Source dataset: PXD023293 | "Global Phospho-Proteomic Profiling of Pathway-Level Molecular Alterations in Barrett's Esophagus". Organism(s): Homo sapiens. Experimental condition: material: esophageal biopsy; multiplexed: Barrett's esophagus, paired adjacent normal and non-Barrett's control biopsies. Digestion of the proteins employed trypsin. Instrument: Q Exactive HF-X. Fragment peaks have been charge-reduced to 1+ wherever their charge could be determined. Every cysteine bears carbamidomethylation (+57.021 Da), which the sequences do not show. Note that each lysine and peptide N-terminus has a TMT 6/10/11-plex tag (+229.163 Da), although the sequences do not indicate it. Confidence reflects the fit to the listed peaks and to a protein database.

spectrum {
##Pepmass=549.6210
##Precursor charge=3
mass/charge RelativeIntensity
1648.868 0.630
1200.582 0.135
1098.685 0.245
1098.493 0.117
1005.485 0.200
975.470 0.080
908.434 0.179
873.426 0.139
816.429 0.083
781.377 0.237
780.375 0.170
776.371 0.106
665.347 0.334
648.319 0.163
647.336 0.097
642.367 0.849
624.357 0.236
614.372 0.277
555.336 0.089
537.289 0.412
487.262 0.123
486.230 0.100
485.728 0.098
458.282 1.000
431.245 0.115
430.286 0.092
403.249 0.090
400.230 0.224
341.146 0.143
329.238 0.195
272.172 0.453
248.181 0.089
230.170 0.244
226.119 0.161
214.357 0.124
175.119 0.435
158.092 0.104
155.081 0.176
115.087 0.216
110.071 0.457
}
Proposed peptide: VEPSPQDQHQPR - high, 99%
Mods: only the fixed ones; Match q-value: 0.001; Source protein: Cytosolic phospholipase A2 delta (PLA2G4D, Q86XP0); Residues: 700-711; Order not fixed by the main ion series: none
Peak identities: imm. H (110.071), y1-NH3 (158.092), y1 (175.119), internal-PQ (226.119), intact tag (230.170), y2 (272.172), b1 (329.238), internal-PQD (341.146), y3 (400.230), a2 (430.286), b2 (458.282), y4 (537.289), b3 (555.336), a4 (614.372), b4-H2O (624.357), b4 (642.367), y5-NH3 (648.319), y5 (665.347), y6 (780.375), y7 (908.434), y8 (1005.485)